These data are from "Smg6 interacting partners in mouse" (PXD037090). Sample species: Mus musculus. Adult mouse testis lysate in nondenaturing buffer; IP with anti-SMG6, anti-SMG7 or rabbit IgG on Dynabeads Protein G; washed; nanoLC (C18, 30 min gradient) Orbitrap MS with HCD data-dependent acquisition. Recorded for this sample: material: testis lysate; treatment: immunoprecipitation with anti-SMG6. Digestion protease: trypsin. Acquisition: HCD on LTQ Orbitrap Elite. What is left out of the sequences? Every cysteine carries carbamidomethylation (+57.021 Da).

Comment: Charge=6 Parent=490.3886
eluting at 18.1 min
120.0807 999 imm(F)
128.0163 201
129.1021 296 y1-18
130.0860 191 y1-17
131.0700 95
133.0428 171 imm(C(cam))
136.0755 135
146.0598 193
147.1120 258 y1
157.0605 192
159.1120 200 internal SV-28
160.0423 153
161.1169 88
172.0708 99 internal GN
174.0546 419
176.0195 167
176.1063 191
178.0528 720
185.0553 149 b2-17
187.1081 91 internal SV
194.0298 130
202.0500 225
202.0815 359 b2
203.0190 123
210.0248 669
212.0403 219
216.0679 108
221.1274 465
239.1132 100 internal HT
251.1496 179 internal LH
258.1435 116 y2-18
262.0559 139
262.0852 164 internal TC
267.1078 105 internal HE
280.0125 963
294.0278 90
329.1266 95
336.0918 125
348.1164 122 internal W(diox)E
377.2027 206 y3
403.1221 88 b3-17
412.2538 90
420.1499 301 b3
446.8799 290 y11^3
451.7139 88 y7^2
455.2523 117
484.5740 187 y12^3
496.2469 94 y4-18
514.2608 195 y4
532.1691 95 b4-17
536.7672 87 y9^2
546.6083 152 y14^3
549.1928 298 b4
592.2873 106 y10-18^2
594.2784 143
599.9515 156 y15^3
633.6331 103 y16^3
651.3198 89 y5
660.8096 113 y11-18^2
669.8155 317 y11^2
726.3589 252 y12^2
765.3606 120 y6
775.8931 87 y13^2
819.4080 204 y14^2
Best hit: SNW(diox)EAGNTFTCSVLHEGLHNHHTEK [90%]
Modifications: dioxidation on W3
Molecular formula: C124H181N39O43S
Mass error: -0.6 ppm
Cleavages seen: 16 of 24
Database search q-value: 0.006
Measured neutral mass: 2936.288 Da
Stretches of unproven order: S1-N2, A5-F9, H15-E16, G17-L18, T23-E24